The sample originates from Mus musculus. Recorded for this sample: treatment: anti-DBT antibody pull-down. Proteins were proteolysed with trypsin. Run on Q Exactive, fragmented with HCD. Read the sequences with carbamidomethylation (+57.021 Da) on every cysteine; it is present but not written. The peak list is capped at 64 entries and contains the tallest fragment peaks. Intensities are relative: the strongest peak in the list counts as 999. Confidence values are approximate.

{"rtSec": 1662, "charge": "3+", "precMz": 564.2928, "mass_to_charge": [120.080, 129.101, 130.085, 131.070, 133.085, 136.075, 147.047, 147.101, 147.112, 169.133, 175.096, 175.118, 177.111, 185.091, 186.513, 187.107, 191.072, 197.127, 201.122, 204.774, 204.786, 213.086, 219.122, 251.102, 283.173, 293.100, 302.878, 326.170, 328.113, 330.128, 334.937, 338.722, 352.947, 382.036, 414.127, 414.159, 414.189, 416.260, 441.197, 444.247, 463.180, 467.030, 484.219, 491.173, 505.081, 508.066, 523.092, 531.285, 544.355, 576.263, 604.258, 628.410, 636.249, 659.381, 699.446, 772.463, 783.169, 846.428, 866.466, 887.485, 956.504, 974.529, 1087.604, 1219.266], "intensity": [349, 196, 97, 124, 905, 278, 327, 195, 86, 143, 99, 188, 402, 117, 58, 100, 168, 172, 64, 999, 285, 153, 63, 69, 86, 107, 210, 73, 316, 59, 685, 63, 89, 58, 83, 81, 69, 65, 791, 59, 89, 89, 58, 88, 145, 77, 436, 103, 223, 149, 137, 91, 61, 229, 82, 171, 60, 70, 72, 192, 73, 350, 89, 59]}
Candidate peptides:
1. (+26)-IGEDYISDLDQLRK | 0.90
Mods: an acetaldehyde adduct on the N-terminus
Error: -0.5 ppm
Share of listed intensity explained: 30%
Backbone bonds with an ion: 10 of 13
Taxon: Mus musculus
Precursor neutral mass: 1689.857 Da
Identified fragments:
b4: 441.197
y8: 974.529
imm Y: 136.075
y5: 659.381
y4: 544.355
y1-H2O: 129.101
y7: 887.485
b2: 197.127
y6: 772.463
a5: 576.263
a2: 169.133
b5: 604.258
y1-NH3: 130.085
y9: 1087.604
y1: 147.112
b3: 326.170
y8-H2O: 956.504
y7++: 444.247